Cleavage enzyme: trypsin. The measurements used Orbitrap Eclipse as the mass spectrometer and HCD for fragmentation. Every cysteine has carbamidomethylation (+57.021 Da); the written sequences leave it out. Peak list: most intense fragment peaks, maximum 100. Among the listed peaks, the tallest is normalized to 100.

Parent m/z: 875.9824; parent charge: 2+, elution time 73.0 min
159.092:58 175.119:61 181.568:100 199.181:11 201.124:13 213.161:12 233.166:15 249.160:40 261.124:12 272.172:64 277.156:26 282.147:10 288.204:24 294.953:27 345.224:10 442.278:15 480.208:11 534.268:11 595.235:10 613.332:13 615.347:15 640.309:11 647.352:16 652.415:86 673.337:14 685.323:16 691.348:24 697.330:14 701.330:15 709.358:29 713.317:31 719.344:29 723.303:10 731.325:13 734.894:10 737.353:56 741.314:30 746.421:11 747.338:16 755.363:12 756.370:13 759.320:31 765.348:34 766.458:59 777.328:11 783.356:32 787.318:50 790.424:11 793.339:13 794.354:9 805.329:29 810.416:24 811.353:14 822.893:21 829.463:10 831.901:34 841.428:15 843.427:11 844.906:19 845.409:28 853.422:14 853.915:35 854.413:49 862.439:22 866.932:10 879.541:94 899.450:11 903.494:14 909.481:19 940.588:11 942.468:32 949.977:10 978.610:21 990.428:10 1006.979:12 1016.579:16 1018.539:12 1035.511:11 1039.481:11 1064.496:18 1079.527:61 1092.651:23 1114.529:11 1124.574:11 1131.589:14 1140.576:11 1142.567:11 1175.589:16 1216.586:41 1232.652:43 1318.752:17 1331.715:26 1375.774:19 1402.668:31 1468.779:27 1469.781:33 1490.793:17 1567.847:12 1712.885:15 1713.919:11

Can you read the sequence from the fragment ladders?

The precursor is at m/z 875.9824, its charge is 2+, and its neutral mass is 1749.950 Da.

y series, C-terminal residue first, counted from water plus a proton (19.018):
y1 175.119: +156.101 = R
y2 272.172: +97.053 = P
y ion 442.278: +170.106 = tentatively A + V, or G + L/I, order unknown
y ion 652.415: +210.137 = tentatively L/I + P, order unknown
y ion 766.458: +114.043 = N
y ion 879.541: +113.083 = L/I
y ion 978.610: +99.069 = V
y ion 1092.651: +114.041 = N
y ion 1318.752: +226.101 = tentatively E + P, order unknown
y ion 1375.774: +57.022 = G
y ion 1490.793: +115.019 = D
Spacing between the final y ion and MH+: 260.16 = tentatively F + L/I, order unknown

So far the sequence reads [gap 260.16]DG[gap 226.101]NVLN[gap 210.137][gap 170.106]PR, with masses in place of the unread parts. Each L may be isoleucine.

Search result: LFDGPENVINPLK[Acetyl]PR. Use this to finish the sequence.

- LF: calculated 260.152, observed 260.16
- PE: calculated 226.095, observed 226.101
- PL: calculated 210.137, observed 210.137
- K[Acetyl]: calculated 170.106, observed 170.106
Its calculated mass is 1749.941 Da, and the precursor gives 1749.950.

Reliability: 0.99
Peak annotations: 175.119 -> y1, 272.172 -> y2, 442.278 -> y3, 652.415 -> y5, 766.458 -> y6, 879.541 -> y7, 978.610 -> y8, 1092.651 -> y9, 1318.752 -> y11, 1375.774 -> y12, 1490.793 -> y13, 854.413 -> b8-H2O, 233.166 -> a2